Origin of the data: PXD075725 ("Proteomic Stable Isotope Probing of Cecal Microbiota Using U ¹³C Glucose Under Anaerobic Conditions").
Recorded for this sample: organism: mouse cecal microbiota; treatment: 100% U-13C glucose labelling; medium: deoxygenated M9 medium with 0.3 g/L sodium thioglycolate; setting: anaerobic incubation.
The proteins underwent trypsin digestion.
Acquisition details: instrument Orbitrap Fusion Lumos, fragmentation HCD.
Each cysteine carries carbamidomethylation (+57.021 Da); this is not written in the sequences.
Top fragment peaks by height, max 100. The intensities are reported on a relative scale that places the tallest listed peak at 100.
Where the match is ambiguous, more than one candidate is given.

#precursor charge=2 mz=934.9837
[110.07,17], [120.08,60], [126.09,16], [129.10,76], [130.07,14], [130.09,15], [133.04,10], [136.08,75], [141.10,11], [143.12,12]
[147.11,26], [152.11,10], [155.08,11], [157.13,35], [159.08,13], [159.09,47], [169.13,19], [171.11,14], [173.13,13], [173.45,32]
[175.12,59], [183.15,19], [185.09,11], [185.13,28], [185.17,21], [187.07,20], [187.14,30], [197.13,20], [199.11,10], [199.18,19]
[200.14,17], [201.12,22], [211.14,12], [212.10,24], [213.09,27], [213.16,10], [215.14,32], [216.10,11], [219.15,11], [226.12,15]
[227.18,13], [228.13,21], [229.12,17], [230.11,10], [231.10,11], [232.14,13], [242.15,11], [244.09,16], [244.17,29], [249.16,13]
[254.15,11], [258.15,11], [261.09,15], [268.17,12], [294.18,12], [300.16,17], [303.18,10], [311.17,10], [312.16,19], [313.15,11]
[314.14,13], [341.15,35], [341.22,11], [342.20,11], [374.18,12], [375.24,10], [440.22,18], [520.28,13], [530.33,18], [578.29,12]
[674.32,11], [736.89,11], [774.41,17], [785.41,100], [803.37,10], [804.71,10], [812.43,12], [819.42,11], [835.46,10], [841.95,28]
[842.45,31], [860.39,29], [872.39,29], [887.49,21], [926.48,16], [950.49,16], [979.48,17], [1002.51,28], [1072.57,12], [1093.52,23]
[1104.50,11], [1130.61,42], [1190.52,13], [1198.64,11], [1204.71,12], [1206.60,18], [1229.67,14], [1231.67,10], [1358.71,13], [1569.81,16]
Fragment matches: 159.08 [a2]; 175.12 [y1]; 187.07 [b2]; 300.16 [b3]; 341.15 [int. PNE]; 440.22 [int. PNEV]; 530.33 [y4]; 736.89 [y12++]; 785.41 [y13++]; 841.95 [y14++]; 842.45 [y14++ 13C]; 887.49 [y7]; 926.48 [parent-NH3++]; 1002.51 [y8]; 1130.61 [y9]; 1206.60 [b11-H2O]; 1229.67 [y10]; 1358.71 [y11]; 1569.81 [y13]
Likeliest peptide: GELPNEVKDLEDEIIR
Probability: 99%
Lower-ranked matches: none in contention
Modifications: none
Elemental formula: C80H133N21O30
Calculated mass: 1867.9527 Da
Mass error: +0.1 ppm
Bond coverage: 10 of 15
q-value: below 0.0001
Residues whose order the peaks leave open: G1-E2, L10-D12, E13-I15